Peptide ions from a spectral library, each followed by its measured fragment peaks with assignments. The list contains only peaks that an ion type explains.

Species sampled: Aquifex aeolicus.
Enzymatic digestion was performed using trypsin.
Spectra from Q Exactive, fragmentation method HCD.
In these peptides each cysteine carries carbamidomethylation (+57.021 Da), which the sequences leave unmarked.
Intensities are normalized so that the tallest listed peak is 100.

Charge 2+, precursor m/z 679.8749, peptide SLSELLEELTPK
```
173.128=100 a2
183.113=9 b2-H2O
189.087=7 int(SE-CO)
197.129=7 int(LT-H2O)
201.123=50 b2
215.139=7 int(LT)
217.082=25 int(SE)
226.155=5 y2-H2O
243.134=7 int(EL)
244.165=42 y2
270.145=7 b3-H2O
288.155=7 b3
312.155=8 int(LSE-H2O)
330.165=14 int(LSE)
345.212=27 y3
372.175=6 int(LEE)
399.187=17 b4-H2O
417.196=11 b4
443.249=4 int(LSEL)
485.261=8 int(ELLE)
512.272=11 b5-H2O
530.280=5 b5
587.338=13 y5
698.367=5 y6-H2O
716.383=34 y6
829.465=56 y7
942.548=33 y8
1071.590=10 y9
1140.607=5 y10-H2O
1158.624=54 y10
```
Match probability: 0.99

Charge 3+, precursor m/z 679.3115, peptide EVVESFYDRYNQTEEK
```
201.123=75 a2
211.108=11 b2-H2O
229.118=51 b2
258.144=12 y2-H2O
276.155=15 y2
310.176=16 b3-H2O
316.150=4 int(VES)
387.189=8 y3-H2O
405.199=5 y3
506.242=8 y4
534.260=9 y8++
591.772=6 y9++
673.300=21 y10++
746.839=21 y11++
790.354=100 y12++
845.872=32 y13-H2O++
854.873=93 y13++
895.408=7 y14-H2O++
895.891=5 y14-NH3++
904.410=75 y14++
1067.515=6 y8
```
Match probability: 0.99

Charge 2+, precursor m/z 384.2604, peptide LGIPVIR
```
169.133=4 int(PV-CO)
171.113=7 b2
175.119=9 y1
197.128=6 int(PV)
242.666=26 y4++
271.177=4 y2-NH3
284.195=2 b3
288.203=5 y2
299.206=2 y5++
387.274=6 y3
467.298=6 y4-NH3
484.324=100 y4
597.409=4 y5
654.430=19 y6
```
Match probability: 0.99

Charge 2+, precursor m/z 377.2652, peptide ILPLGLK
```
183.149=12 int(LP-CO)
199.180=65 a2
211.144=9 int(LP)
227.175=14 b2
260.197=3 y2
264.181=23 y5++
268.166=22 int(PLG)
317.219=24 y3
381.250=15 int(LPLG)
430.302=14 y4
527.355=100 y5
640.439=10 y6
```
Match probability: 0.99

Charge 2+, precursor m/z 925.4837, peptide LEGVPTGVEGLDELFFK
```
171.112=6 int(GL)
187.071=2 int(EG)
199.107=7 int(PT)
215.138=15 a2
238.118=2 int(PTG-H2O)
240.134=2 int(TGV-H2O)
243.133=47 b2
256.128=4 int(PTG)
258.144=4 int(TGV)
268.128=2 int(EGV-H2O)
282.144=2 b3-H2O
286.139=6 int(EGV)
294.180=7 y2
300.154=74 b3
355.196=8 int(GVPT)
371.228=47 a4
399.223=12 b4
441.248=6 y3
484.239=8 int(PTGVE)
541.260=2 int(PTGVEG)
554.333=4 y4
626.351=2 a7
636.335=1 b7-H2O
654.344=5 b7
683.375=9 y5
717.368=3 y13-H2O++
726.372=46 y13++
798.401=8 y6
911.481=3 y7
968.506=18 y8
1079.538=3 y9-H2O
1097.549=19 y9
1196.617=5 y10
1253.638=19 y11
1354.686=12 y12
1433.728=6 y13-H2O
1451.738=100 y13
1607.831=3 y15
```
Match probability: 0.99